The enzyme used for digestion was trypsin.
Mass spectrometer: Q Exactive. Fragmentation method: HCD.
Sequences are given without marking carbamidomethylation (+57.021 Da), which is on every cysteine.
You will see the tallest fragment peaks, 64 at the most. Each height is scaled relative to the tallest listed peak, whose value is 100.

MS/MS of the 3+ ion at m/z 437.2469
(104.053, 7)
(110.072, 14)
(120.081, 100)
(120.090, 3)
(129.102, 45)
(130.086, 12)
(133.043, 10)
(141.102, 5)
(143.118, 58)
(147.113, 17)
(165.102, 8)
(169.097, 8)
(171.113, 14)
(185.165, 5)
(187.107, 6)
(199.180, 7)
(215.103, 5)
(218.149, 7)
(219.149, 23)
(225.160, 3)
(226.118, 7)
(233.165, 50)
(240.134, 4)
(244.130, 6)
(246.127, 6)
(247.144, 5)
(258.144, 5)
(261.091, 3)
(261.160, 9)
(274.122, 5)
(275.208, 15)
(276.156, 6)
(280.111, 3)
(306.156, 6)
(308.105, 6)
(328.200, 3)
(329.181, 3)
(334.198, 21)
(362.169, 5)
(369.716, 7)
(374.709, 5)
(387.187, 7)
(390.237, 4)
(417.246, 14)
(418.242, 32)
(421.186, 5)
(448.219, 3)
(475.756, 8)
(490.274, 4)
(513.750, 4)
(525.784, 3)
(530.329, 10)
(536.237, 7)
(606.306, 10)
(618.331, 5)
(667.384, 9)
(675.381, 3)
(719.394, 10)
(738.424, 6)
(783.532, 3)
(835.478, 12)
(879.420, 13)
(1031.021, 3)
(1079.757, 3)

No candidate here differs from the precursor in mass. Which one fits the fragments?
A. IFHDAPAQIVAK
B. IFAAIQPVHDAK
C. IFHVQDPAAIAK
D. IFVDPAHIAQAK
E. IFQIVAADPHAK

D, namely IFVDPAHIAQAK. Matched fragment ions of the b and y series: 3 for A, 3 for B, 3 for C, 12 for D and 3 for E.

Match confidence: 0.99
Annotated peaks:
  110.072 imm. H
  120.081 imm. F
  129.102 y(1)-H2O
  130.086 y(1)-NH3
  141.102 PA-CO internal
  147.113 y(1)
  169.097 PA internal
  187.107 VD-CO internal
  215.103 VD internal
  218.149 y(2)
  219.149 FV-CO internal
  233.165 a(2)
  247.144 FV internal
  261.160 b(2)
  306.156 PAH internal
  328.200 y(3)-H2O
  329.181 y(3)-NH3
  334.198 y(6)²⁺
  362.169 FVD internal
  369.716 y(7)²⁺
  417.246 y(4)
  418.242 y(8)²⁺
  421.186 DPAH internal
  475.756 y(9)²⁺
  490.274 PAHIA internal
  530.329 y(5)
  618.331 PAHIAQ internal
  667.384 y(6)
  738.424 y(7)
  835.478 y(8)